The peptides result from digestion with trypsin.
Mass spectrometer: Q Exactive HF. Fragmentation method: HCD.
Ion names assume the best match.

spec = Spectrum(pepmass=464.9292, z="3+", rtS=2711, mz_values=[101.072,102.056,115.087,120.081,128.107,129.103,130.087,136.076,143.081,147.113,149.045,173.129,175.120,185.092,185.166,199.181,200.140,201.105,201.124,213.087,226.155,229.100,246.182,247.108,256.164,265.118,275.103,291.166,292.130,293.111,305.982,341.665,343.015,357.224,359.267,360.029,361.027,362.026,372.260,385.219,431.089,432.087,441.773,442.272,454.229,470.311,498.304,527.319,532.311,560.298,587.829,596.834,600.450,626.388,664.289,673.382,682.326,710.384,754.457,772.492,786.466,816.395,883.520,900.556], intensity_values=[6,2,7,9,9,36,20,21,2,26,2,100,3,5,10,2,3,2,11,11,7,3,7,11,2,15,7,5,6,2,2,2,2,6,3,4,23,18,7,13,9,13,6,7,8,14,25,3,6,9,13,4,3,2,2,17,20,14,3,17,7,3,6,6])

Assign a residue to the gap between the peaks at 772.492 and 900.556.
The observed gap, 128.064, agrees with the residue mass of glutamine (Q), 128.059.

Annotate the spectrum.
147.113 -> y1 | 246.182 -> y2 | 359.267 -> y3 | 600.450 -> y5 | 772.492 -> y7 | 900.556 -> y8 | 532.311 -> y9++ | 596.834 -> y10++ | 201.124 -> b2 | 129.103 -> y1-H2O | 130.087 -> y1-NH3 | 883.520 -> y8-NH3 | 441.773 -> y8-H2O++ | 442.272 -> y8-NH3++ | 587.829 -> y10-H2O++ | 173.129 -> a2 | 101.072 -> Imm-Q | 102.056 -> Imm-E | 136.076 -> Imm-Y

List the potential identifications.
1. SIEYQGDKILVK (confidence 99%)

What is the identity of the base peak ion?
m/z 173.129 is a2: the first 2 residues (SI), charge 1+, minus CO.

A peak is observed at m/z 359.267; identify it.
At m/z 359.267: y3, corresponding to the last 3 residues (LVK), charge 1+.